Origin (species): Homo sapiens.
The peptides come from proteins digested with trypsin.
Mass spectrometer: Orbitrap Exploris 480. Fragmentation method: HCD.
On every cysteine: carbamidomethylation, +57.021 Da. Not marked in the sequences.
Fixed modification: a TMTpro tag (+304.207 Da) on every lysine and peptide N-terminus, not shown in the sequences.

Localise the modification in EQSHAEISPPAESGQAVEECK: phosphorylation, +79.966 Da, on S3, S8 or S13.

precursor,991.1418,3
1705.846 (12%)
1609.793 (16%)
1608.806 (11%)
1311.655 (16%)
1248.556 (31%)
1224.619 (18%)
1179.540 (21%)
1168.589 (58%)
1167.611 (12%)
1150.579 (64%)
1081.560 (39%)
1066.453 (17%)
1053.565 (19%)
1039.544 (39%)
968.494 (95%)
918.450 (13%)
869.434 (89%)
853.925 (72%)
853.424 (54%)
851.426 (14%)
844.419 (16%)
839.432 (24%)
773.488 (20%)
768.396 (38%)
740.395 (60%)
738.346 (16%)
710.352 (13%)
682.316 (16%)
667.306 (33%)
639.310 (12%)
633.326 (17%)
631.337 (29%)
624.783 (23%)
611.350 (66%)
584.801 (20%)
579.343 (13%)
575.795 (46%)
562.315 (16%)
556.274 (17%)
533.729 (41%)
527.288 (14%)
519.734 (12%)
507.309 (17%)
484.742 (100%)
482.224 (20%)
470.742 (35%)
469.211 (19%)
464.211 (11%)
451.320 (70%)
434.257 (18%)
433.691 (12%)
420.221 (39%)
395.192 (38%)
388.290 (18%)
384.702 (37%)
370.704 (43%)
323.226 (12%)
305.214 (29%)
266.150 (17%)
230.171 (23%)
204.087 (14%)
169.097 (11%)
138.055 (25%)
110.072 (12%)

Modified at S3: EQS(ph)HAEISPPAESGQAVEECK. What is seen for b5^2 at 469.211, b6^2 at 533.729 and b7 at 1179.540 fits S3 and does not fit S8. Looking at b6^2 at 533.729, y13^2 at 853.424 and b7 at 1179.540, the match is with S3, not with S13.

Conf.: 99%
Peak labels:
y1 451.320
y2 611.350
y3 740.395
y3^2 370.704
y4 869.434
y6 1039.544
y7 1167.611
y8 1224.619
y9 1311.655
y13 1705.846
y13^2 853.424
b1 434.257
b2 562.315
b4^2 433.691
b5^2 469.211
b6 1066.453
b6^2 533.729
b7 1179.540
b9^2 682.316
y4-H2O 851.426
y7-NH3 1150.579
y7-NH3^2 575.795
y13-H2O^2 844.419
b3-H3PO4 631.337
b4-H3PO4 768.396
b4-H3PO4^2 384.702
b5-H3PO4 839.432
b5-H3PO4^2 420.221
b6-H3PO4^2 484.742
b7-H3PO4 1081.560
b8-H3PO4 1168.589
b8-H2O 1248.556
b8-H3PO4^2 584.801
b8-H2O^2 624.783
b9-H3PO4^2 633.326
b14-H3PO4^2 853.925
int PA 169.097
int PPA 266.150
int PPAE 395.192
int PPAES 482.224
imm H 110.072
cleaved tag 305.214